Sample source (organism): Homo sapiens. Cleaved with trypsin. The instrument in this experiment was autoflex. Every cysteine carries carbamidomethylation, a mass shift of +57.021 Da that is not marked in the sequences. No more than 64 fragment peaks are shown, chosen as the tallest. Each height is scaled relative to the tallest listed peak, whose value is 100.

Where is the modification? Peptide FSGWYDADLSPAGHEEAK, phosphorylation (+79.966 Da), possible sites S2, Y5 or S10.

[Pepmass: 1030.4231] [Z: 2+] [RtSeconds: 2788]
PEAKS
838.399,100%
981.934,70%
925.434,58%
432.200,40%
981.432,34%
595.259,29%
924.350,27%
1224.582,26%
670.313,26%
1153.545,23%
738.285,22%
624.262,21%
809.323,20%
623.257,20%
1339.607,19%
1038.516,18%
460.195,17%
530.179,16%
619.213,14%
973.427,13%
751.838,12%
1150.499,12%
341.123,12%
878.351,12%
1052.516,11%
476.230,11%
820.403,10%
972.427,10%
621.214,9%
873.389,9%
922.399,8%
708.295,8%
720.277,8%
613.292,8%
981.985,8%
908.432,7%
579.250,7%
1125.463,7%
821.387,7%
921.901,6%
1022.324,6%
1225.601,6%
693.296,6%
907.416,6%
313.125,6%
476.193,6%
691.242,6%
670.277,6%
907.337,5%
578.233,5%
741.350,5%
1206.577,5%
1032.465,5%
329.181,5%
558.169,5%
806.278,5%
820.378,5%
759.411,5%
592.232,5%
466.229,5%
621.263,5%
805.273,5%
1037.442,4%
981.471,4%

It is on S2, making the peptide FS(ph)GWYDADLSPAGHEEAK. The observation of b4 at 558.169, y14²⁺ at 751.838 and y16²⁺ at 873.389 is consistent with S2 and inconsistent with Y5. The evidence from y9 at 925.434, y11 at 1153.545 and y12 at 1224.582 fits S2 and not S10.

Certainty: 99%
Labelled peaks:
476.230: y4
613.292: y5
670.313: y6
741.350: y7
838.399: y8
925.434: y9
1038.516: y10
1153.545: y11
1224.582: y12
1339.607: y13
751.838: y14²⁺
873.389: y16²⁺
558.169: b4
1022.324: b8
329.181: y3-H2O
907.416: y9-H2O
1206.577: y12-H2O
460.195: b4-H3PO4
623.257: b5-H3PO4
738.285: b6-H3PO4
809.323: b7-H3PO4
924.350: b8-H3PO4
1037.442: b9-H3PO4
530.179: a4
981.432: p-H3PO4²⁺
621.263: int PAGHEE
981.934: p-H3PO4²⁺ isotope